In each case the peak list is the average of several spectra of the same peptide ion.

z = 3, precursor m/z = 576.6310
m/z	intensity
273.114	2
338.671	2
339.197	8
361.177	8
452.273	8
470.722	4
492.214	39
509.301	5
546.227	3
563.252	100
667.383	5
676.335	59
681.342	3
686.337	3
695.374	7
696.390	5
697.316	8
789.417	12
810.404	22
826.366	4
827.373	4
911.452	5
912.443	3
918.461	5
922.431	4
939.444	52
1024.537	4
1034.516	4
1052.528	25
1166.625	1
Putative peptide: LPGAIGWDELLAMADR (99%)
Mods: none; Molecular formula: C77H122N20O23S; Calculated mass: 1726.8712 Da; Share of listed intensity explained: 92%; Order not shown by the fragments: L1-A4, A14-R16
Fragment assignments:
273.114	2	y2-NH3
338.671	2	y6++
339.197	8	b4
361.177	8	y3
452.273	8	b5
470.722	4	?
492.214	39	y4
509.301	5	b6
546.227	3	y5-NH3
563.252	100	y5
667.383	5	a7
676.335	59	y6
681.342	3	?
686.337	3	y12-H2O++
695.374	7	b7
696.390	5	?
697.316	8	?
789.417	12	y7
810.404	22	b8
826.366	4	?
827.373	4	?
911.452	5	a9
912.443	3	a9 isotope
918.461	5	y8
922.431	4	?
939.444	52	b9
1024.537	4	a10
1034.516	4	b10-H2O
1052.528	25	b10
1166.625	1	?

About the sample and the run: Taxon: Zea mays. The fragmentation method was CID.